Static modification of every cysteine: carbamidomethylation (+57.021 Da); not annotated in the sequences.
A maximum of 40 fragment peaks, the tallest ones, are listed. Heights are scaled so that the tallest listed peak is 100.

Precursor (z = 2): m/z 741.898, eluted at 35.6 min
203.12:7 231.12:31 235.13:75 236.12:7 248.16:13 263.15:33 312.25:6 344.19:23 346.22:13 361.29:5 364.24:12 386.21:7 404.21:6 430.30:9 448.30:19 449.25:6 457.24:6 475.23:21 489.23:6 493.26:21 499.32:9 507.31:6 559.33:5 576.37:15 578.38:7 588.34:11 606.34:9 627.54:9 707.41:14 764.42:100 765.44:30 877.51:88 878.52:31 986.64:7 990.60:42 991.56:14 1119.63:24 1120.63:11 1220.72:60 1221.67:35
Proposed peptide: YVTEIIGMQSITK (prob. 0.99)
Theoretical neutral mass: 1481.7800 Da; Matched intensity: 91%; Cleavages seen: 10 of 12; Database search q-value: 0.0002; Residues the ladder does not order: Y1-V2, T12-K13
Peak annotations:
- 231.12: y2-NH3
- 235.13: a2
- 248.16: y2
- 263.15: b2
- 344.19: y3-NH3
- 346.22: b3-H2O
- 361.29: y3
- 364.24: b3
- 430.30: y4-H2O or y8-H2O^2+
- 448.30: y4
- 449.25: y4 isotope
- 475.23: b4-H2O
- 493.26: b4
- 559.33: y5-NH3
- 576.37: y5
- 578.38: a5
- 588.34: b5-H2O
- 606.34: b5
- 707.41: y6
- 764.42: y7
- 765.44: y7 isotope
- 877.51: y8
- 878.52: y8 isotope
- 990.60: y9
- 991.56: y9 isotope
- 1119.63: y10
- 1120.63: y10 isotope
- 1220.72: y11
- 1221.67: y11 isotope

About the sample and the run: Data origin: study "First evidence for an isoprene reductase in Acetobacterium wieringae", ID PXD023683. Pooled cell aggregates bead-beaten, 30 kDa filter washed, FASP with DTT/iodoacetamide and trypsin; nanoLC C18 30 min gradient, Orbitrap Fusion Lumos positive ESI data-dependent acquisition, label-free. Experimental condition: organism: enrichment culture (Acetobacterium wieringae and Comamonas sp.); material: cells; medium: H2/bicarbonate minimal medium; treatment: isoprene; time: 10 days. The protease used was trypsin. Peptides were fragmented with HCD and the spectra were recorded on Orbitrap Fusion Lumos. Fragment masses are of low resolution, good to about 0.5 m/z.